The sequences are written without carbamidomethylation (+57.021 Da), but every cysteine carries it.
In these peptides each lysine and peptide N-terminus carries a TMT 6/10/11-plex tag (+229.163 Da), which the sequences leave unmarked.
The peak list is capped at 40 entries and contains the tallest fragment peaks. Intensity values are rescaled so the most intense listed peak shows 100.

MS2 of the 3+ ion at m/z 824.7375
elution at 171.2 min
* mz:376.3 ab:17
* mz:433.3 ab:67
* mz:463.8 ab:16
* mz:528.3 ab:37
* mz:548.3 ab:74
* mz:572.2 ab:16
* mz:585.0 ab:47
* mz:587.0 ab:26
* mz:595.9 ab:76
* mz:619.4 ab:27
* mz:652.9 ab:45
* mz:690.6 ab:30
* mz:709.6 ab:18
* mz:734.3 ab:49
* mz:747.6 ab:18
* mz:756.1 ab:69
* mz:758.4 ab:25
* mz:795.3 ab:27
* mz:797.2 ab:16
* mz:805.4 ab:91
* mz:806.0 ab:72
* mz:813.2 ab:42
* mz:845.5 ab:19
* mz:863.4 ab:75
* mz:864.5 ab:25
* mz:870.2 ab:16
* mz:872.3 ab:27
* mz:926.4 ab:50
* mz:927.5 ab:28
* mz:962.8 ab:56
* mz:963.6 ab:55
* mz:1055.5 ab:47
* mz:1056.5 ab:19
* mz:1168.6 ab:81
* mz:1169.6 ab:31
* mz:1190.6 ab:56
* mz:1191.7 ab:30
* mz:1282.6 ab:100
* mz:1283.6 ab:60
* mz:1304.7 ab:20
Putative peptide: YDATM[Oxidation]VEINPMVEDADGK
Confidence in the match: confident, 99%
Modifications: oxidation on M5
Formula: C100[13C]8H172N22[15N]2O37S2
Precursor error: -2.4 ppm
Cleavages seen: 12 of 17
Measured neutral mass: 2471.191 Da
Fragment matches:
mz,ion
376.3,y1
433.3,y2
463.8,b6 2+
548.3,y3
587.0,y9-H2O 2+
595.9,y9 2+
619.4,y4
652.9,y10 2+
690.6,b10 2+
709.6,y11 2+
734.3,y5
756.1,b11 2+
805.4,b12 2+
845.5,y6-H2O
863.4,y6
864.5,y6 isotope
870.2,b13 2+
926.4,b6
962.8,b15 2+
1055.5,b7
1056.5,b7 isotope
1168.6,b8
1169.6,b8 isotope
1190.6,y9
1191.7,y9 isotope
1282.6,b9
1283.6,b9 isotope
1304.7,y10

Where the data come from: The sample was sourced from Rattus norvegicus. Sample conditions: strain: Han Wistar (RjHan:WI); time: 12 weeks on diet; diet: CDAA and CSAA animals mixed in one TMT plex. Digestion enzyme: trypsin. Precursors were fragmented using CID; instrument: Orbitrap Fusion Lumos. Fragments were measured at unit resolution, so match them within 0.5 m/z.